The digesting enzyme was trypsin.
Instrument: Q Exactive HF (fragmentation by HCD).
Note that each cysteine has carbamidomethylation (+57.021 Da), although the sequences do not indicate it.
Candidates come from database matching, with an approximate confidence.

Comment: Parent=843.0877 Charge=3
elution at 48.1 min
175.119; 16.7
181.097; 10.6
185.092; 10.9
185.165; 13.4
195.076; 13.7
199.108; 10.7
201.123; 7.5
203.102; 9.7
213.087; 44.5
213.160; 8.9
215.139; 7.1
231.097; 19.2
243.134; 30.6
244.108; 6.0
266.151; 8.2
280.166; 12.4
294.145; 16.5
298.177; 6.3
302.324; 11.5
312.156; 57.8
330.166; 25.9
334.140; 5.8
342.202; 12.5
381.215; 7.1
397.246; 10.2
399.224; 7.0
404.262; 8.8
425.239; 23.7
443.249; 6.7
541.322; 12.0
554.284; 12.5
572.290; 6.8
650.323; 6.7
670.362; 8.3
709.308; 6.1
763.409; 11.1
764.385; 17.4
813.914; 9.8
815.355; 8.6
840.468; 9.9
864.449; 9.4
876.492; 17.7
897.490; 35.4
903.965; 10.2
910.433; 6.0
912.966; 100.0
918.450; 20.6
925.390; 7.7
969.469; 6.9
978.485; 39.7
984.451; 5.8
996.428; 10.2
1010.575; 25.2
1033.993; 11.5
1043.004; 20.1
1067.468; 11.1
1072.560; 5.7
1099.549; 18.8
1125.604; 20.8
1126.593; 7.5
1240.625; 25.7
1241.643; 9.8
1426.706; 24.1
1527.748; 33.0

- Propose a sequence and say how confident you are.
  {"ETVIEMPTVTWDDIGGLEHTKR": "secure, 99%"}

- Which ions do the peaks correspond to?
  175.119 y_1; 181.097 internal PT-18; 185.165 internal VI-28; 199.108 internal PT; 201.123 internal TV; 203.102 a_2; 213.087 b_2-18; 213.160 internal VI; 215.139 internal IE-28; 231.097 b_2; 243.134 internal IE; 280.166 internal PTV-18; 298.177 internal PTV; 312.156 b_3-18; 330.166 b_3; 342.202 internal VIE; 399.224 internal PTVT; 404.262 y_3; 425.239 b_4-18; 443.249 b_4; 541.322 y_4; 554.284 b_5-18; 572.290 b_5; 670.362 y_5; 764.385 y_13(2+); 813.914 y_14(2+); 840.468 y_7; 897.490 y_8; 903.965 y_16-18(2+); 912.966 y_16(2+); 978.485 y_17(2+); 1010.575 y_9; 1033.993 y_18-18(2+); 1043.004 y_18(2+); 1099.549 y_19(2+); 1125.604 y_10; 1240.625 y_11; 1426.706 y_12; 1527.748 y_13